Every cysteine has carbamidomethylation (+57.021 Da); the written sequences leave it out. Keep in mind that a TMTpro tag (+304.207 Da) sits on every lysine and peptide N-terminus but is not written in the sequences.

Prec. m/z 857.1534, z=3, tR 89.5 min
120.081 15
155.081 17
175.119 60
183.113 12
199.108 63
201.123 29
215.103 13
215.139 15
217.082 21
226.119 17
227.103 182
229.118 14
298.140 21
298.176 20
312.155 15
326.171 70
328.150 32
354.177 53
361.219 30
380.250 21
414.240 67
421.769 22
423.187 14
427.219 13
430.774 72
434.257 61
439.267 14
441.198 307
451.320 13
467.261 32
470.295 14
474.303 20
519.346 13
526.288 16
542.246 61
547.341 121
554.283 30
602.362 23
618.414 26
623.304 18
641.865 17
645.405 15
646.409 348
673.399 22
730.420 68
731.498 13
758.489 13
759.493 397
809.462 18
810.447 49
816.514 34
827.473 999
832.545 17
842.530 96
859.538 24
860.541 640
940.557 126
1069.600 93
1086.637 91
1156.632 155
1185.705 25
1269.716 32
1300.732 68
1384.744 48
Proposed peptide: ELVITPEVDLSEIPGAQISVR (0.99)
PTMs: only the fixed ones
Formula: C108[13C]7H194N26[15N]2O37
Bond coverage: 18 of 20
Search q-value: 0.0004
Organism: Mus musculus
Order taken from the database: P6-E7, S19-V20
Assignments: 155.081 = int. PG, 175.119 = y(1), 183.113 = int. LS-H2O, 199.108 = int. TP, 201.123 = int. LS, 215.103 = int. VD, 215.139 = int. IT, 217.082 = int. SE, 226.119 = int. PGA, 227.103 = int. PE, 229.118 = int. EV, 326.171 = int. PEV, 328.150 = int. TPE, 354.177 = int. PGAQ, 361.219 = y(3), 414.240 = y(8)++, 427.219 = int. TPEV, 434.257 = b(1), 441.198 = int. PEVD, 467.261 = int. PGAQI, 474.303 = y(4), 519.346 = a(2), 547.341 = b(2), 554.283 = int. PEVDL, 602.362 = y(5), 618.414 = a(3), 646.409 = b(3), 673.399 = y(6), 730.420 = y(7), 731.498 = a(4), 759.493 = b(4), 809.462 = y(8)-H2O, 810.447 = y(8)-NH3, 827.473 = y(8), 832.545 = a(5), 842.530 = b(5)-H2O, 860.541 = b(5), 940.557 = y(9), 1069.600 = y(10), 1086.637 = b(7), 1156.632 = y(11), 1185.705 = b(8), 1269.716 = y(12), 1300.732 = b(9), 1384.744 = y(13)

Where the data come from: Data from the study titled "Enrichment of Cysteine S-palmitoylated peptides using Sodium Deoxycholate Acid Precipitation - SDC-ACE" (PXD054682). Species listed for the study: Acyrthosiphon pisum and Mus musculus. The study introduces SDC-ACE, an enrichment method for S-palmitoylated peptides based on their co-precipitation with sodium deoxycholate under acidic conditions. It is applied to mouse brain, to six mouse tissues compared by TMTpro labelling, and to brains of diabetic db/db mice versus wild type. Sample details: material: tissue membrane protein fraction (pooled TMT mix of six tissues); tmt channels: kidney, heart, brain, liver, brown adipose tissue, white adipose tissue (2 replicates each), tissue mixture; extract: SDC-ACE enriched de-palmitoylated peptides; method: TMTpro labelling, high pH RP fractionation, Orbitrap Exploris 480, HCD; fraction: high pH fraction 04. The enzyme used for digestion was trypsin. Precursors were fragmented using HCD.